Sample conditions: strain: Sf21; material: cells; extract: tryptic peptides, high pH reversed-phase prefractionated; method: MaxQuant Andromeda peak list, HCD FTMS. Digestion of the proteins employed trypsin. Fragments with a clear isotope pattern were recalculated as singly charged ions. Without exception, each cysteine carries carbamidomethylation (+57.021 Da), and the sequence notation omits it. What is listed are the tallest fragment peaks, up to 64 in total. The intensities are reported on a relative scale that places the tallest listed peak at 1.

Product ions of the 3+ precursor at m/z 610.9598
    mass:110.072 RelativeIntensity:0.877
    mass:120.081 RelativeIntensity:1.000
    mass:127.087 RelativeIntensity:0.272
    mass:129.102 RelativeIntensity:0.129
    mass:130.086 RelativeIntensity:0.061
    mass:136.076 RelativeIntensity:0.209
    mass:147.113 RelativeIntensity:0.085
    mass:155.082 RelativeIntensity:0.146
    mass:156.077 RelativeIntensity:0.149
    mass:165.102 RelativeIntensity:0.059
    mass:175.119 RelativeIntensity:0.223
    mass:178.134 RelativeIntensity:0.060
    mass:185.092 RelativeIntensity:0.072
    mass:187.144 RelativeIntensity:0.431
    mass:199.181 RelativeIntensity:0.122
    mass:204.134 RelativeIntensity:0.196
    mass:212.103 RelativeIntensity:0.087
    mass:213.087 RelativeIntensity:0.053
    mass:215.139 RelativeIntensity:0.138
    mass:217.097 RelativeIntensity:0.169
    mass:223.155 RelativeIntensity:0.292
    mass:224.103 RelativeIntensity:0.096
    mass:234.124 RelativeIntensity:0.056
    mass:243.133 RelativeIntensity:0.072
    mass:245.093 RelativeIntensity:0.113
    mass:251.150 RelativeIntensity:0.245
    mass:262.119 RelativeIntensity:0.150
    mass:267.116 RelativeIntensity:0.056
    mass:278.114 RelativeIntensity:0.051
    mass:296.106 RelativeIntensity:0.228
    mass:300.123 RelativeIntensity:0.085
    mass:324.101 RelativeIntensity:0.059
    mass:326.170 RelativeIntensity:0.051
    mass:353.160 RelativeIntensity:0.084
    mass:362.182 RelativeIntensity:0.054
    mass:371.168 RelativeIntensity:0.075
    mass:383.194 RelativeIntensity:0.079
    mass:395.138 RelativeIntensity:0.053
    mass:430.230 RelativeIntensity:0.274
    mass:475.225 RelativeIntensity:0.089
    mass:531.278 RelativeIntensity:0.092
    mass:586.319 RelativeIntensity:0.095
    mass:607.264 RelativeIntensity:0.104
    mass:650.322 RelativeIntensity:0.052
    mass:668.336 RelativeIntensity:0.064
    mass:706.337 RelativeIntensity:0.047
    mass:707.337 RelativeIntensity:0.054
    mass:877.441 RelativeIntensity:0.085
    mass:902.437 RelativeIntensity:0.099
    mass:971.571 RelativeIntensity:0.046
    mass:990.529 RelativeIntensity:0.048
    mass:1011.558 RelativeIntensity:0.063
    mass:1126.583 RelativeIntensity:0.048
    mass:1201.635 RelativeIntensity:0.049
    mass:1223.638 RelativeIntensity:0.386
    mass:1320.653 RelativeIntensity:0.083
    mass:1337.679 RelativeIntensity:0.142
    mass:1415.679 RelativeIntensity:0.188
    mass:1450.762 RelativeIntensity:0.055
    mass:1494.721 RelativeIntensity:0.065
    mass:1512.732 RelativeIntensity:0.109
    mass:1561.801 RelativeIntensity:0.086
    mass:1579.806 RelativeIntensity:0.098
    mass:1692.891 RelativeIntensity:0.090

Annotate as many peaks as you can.
imm. F 120.08 | imm. H 110.07 | y4 430.23 | y2 204.13 | y13 1415.68 | b2 262.12 | y1-H2O 129.10 | b2-NH3 245.09 | y14 1512.73 | y8 902.44 | y5 531.28 | y1 147.11 | y14-H2O 1494.72 | y6 668.34 | y1-NH3 130.09 | a2 234.12 | y6-H2O 650.32

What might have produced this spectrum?
1. FNGPPSDTLSFHTPEGK (confidence 0.99)

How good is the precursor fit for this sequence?
Calculated m/z: 610.9601; error: -0.5 ppm.